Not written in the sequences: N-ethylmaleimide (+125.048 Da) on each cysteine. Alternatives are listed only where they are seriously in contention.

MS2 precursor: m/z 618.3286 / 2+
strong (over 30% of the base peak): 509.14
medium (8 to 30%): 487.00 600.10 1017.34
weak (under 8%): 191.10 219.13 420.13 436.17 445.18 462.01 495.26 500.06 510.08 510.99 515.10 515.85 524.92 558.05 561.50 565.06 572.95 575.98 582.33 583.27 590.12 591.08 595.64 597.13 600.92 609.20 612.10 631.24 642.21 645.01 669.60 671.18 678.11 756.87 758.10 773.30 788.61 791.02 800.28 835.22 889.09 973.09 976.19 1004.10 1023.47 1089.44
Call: AFPEIIESTTK
How sure: secure, 99%
PTMs: none
Molecular formula: C56H90N12O19
Monoisotopic mass: 1234.6445 Da
Error: -1.5 ppm
Matched intensity: 62%
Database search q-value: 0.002
Precursor neutral mass: 1234.643 Da
Order taken from the database: A1-F2, P3-E4, S8-K11
Explained peaks:
y9(2+): 509.14
y9: 1017.34
precursor-18(2+): 609.20
y6: 678.11
b4: 445.18
b5: 558.05
y5: 565.06
b7: 800.28
b2: 219.13
y4: 436.17
b6: 671.18

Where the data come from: Enzyme used for proteolysis: trypsin. Instrument: Orbitrap Fusion Lumos, CID. Fragments were measured at unit resolution, so match them within 0.5 m/z.